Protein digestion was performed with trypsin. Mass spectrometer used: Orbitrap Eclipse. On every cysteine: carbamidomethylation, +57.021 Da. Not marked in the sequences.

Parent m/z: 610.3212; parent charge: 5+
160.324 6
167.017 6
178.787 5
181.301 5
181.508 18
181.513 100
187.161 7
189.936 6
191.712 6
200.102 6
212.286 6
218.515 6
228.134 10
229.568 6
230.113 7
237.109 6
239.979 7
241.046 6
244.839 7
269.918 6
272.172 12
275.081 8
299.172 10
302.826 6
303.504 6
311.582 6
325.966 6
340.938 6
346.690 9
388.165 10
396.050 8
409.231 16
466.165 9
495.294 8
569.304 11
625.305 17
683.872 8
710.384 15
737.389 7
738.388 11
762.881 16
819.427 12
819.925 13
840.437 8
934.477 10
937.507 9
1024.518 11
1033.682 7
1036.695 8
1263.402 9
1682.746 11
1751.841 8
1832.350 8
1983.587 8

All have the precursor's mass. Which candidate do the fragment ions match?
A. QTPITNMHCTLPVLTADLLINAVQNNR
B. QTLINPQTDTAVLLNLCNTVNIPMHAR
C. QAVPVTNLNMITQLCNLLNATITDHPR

Option C. Matched b and y ions by option: 1 for A, 2 for B and 13 for C.

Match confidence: 99%
Peak annotations:
625.305  y5
409.231  y3
762.881  y13++
710.384  b7
819.925  y14++ M+1
819.427  y14++
272.172  y2
569.304  y10++
1024.518  y9
738.388  y6
388.165  int(LCN)
299.172  b3
937.507  b9
495.294  b5
200.102  b2